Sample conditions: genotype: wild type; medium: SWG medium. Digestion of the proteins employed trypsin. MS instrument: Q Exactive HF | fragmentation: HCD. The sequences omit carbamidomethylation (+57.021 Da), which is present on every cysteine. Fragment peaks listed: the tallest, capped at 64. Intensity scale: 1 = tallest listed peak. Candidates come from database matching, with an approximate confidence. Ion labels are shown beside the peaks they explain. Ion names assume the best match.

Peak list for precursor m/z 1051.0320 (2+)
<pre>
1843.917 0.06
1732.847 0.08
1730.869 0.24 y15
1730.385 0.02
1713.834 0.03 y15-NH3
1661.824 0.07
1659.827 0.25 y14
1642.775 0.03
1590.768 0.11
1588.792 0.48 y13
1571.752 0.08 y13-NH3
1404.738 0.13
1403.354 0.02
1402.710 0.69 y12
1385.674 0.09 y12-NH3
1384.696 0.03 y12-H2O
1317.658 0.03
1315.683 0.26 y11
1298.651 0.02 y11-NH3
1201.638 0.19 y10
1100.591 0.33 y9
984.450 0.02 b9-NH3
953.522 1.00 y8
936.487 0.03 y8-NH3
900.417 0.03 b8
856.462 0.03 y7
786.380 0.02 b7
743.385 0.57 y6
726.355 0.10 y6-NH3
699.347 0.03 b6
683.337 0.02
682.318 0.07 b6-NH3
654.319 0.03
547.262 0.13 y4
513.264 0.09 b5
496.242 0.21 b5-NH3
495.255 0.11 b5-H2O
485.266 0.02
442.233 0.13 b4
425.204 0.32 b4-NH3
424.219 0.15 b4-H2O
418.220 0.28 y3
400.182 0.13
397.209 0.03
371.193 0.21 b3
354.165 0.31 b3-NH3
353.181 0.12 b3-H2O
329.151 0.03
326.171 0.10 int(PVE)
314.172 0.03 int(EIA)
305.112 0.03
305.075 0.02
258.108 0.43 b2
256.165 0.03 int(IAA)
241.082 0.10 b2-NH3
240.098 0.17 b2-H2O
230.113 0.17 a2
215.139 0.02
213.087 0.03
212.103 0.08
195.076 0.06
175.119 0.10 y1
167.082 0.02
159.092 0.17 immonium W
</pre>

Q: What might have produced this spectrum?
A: QEIAAWSNTFPLPVEGWR - confident

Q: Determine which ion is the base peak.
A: m/z 953.522 is identified as y8, representing the last 8 residues (PLPVEGWR), charge 1+.

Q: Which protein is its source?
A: Serine hydroxymethyltransferase (SMACR_03713, A0A8S9A4H1), residues 538 to 555.

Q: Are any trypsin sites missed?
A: No site was missed.